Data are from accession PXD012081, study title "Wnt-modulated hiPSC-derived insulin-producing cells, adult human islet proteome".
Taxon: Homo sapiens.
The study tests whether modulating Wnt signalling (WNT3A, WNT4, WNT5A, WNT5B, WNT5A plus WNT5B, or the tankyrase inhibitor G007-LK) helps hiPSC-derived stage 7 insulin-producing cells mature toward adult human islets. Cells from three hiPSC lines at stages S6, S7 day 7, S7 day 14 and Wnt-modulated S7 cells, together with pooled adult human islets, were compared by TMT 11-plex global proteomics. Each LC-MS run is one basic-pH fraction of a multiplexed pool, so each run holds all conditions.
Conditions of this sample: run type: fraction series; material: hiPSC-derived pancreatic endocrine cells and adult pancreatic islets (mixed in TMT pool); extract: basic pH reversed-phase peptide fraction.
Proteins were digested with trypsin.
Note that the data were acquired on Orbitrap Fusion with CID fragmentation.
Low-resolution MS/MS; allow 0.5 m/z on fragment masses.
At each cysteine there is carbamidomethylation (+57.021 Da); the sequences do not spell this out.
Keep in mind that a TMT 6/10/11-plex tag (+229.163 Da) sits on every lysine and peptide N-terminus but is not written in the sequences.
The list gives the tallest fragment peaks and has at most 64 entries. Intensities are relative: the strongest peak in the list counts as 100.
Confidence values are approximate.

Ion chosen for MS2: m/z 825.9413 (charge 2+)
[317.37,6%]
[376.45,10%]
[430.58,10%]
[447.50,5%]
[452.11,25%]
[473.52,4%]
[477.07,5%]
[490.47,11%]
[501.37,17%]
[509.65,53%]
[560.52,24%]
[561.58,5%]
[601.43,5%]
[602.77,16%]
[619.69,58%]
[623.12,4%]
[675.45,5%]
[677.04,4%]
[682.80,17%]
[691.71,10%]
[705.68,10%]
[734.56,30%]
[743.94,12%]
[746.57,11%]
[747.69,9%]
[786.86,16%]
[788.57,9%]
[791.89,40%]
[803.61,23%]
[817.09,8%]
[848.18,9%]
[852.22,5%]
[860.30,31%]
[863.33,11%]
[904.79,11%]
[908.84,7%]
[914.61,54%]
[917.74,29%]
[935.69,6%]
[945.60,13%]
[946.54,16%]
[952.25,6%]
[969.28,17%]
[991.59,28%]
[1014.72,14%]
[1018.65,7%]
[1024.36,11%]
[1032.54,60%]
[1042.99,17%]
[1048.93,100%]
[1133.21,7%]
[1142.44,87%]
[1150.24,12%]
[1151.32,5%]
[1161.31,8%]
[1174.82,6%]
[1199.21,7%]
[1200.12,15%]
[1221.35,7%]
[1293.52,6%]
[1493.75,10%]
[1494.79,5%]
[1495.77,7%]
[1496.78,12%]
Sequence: SLATWEN(deam)ENK
Estimated confidence: firm
Other possibilities: -
Mods: deamidation on N7; Monoisotopic mass: 1649.8666 Da; Intensity explained: 24%; Bond coverage: 8 of 9; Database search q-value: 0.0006; Protein's organism: Homo sapiens; Order not shown by the fragments: T4-W5
Interpreted peaks:
[317.37,6%] b1
[376.45,10%] y1
[430.58,10%] b2
[447.50,5%] n/a
[452.11,25%] n/a
[473.52,4%] n/a
[477.07,5%] n/a
[490.47,11%] y2
[501.37,17%] b3
[509.65,53%] n/a
[560.52,24%] n/a
[561.58,5%] n/a
[601.43,5%] y3-H2O
[602.77,16%] n/a
[619.69,58%] y3
[623.12,4%] n/a
[675.45,5%] n/a
[677.04,4%] n/a
[682.80,17%] n/a
[691.71,10%] n/a
[705.68,10%] n/a
[734.56,30%] y4
[743.94,12%] n/a
[746.57,11%] n/a
[747.69,9%] n/a
[786.86,16%] n/a
[788.57,9%] b5
[791.89,40%] n/a
[803.61,23%] n/a
[817.09,8%] precursor-H2O 2+
[848.18,9%] n/a
[852.22,5%] n/a
[860.30,31%] n/a
[863.33,11%] n/a
[904.79,11%] n/a
[908.84,7%] n/a
[914.61,54%] n/a
[917.74,29%] b6
[935.69,6%] n/a
[945.60,13%] n/a
[946.54,16%] n/a
[952.25,6%] n/a
[969.28,17%] n/a
[991.59,28%] n/a
[1014.72,14%] b7-H2O
[1018.65,7%] n/a
[1024.36,11%] n/a
[1032.54,60%] b7
[1042.99,17%] n/a
[1048.93,100%] n/a
[1133.21,7%] n/a
[1142.44,87%] n/a
[1150.24,12%] n/a
[1151.32,5%] n/a
[1161.31,8%] n/a
[1174.82,6%] n/a
[1199.21,7%] n/a
[1200.12,15%] n/a
[1221.35,7%] n/a
[1293.52,6%] n/a
[1493.75,10%] n/a
[1494.79,5%] n/a
[1495.77,7%] n/a
[1496.78,12%] n/a